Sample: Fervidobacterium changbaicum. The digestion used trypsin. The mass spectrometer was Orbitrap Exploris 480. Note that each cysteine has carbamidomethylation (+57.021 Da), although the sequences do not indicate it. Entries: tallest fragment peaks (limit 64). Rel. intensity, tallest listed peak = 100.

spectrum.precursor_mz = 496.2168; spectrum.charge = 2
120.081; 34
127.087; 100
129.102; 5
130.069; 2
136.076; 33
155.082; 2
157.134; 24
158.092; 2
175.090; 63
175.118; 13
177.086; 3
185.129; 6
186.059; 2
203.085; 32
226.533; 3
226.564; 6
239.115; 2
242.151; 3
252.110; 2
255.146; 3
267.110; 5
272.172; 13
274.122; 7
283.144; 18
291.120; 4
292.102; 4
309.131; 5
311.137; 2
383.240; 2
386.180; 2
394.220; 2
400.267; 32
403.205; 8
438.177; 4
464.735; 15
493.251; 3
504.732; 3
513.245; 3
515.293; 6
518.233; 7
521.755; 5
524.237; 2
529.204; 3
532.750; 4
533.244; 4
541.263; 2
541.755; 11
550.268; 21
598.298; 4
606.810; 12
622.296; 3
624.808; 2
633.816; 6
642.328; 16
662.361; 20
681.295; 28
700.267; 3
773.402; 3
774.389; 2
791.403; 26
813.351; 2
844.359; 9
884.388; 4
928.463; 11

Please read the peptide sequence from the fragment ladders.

The precursor is at m/z 496.2168, its charge is 2+, and its neutral mass is 990.419 Da.

Series: y; read from: C-terminus; start: water plus a proton (19.018):
y1 175.118: +156.100 = R
y3 403.205: +228.087 = possibly M + P, or N + N
y4 518.233: +115.028 = D
y5 681.295: +163.062 = Y
y6 844.359: +163.064 = Y
Subtracting the last y ion from MH+: 147.07 = F

Result: FYYD<228.087>R, incomplete where a mass is shown.

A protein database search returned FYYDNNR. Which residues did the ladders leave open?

228.087 = NN (calculated 228.086)
Peptide mass: 990.420 Da (calculated).

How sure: 0.98
Fragment matches:
175.118: y1 +R
403.205: y3 +NN
518.233: y4 +D
681.295: y5 +Y
844.359: y6 +Y
311.137: b2 +FY
158.092: y1-NH3
386.180: y3-NH3
283.144: a2
120.081: F immonium
136.076: Y immonium